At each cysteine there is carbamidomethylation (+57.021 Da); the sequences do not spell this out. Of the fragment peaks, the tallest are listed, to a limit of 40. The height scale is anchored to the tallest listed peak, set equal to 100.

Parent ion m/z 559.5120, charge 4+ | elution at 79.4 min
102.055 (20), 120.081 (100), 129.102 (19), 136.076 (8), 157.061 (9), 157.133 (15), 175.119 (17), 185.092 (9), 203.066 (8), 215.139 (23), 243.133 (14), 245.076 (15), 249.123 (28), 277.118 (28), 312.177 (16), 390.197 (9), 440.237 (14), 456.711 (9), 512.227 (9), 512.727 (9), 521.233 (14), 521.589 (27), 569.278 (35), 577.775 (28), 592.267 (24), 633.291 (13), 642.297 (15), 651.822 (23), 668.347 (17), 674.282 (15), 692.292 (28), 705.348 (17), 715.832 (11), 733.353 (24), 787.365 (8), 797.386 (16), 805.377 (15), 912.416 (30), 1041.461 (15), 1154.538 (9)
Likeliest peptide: SDMKETIFELEDEVEQHR
Chance of being right: 99%
PTMs: none
Elemental formula: C94H147N25O36S
Precursor error: +1.2 ppm
Bond coverage: 13 of 17
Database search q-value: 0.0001
Residues whose order the peaks leave open: S1-D2, M3-T6
Marked peaks:
- 102.055: imm(E)
- 120.081: imm(F)
- 175.119: y1
- 203.066: b2
- 215.139: internal-TI
- 243.133: internal-EL
- 245.076: internal-ED
- 249.123: internal-FE-CO
- 277.118: internal-FE
- 312.177: y2
- 390.197: y6-H2O^2+
- 440.237: y3
- 456.711: y7^2+
- 512.227: y8-H2O^2+
- 512.727: y8-H2O^2+ isotope
- 521.233: y8^2+
- 569.278: y4
- 577.775: y9^2+
- 633.291: y10-H2O^2+
- 642.297: y10^2+
- 668.347: y5
- 674.282: b6-H2O
- 692.292: b6
- 715.832: y11^2+
- 787.365: b7-H2O
- 797.386: y6
- 805.377: b7
- 912.416: y7
- 1041.461: y8
- 1154.538: y9

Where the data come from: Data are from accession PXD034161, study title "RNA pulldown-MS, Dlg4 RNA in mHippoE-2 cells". The biological material was derived from Mus musculus. Protease for the digest: trypsin. Spectra were acquired on Q Exactive HF.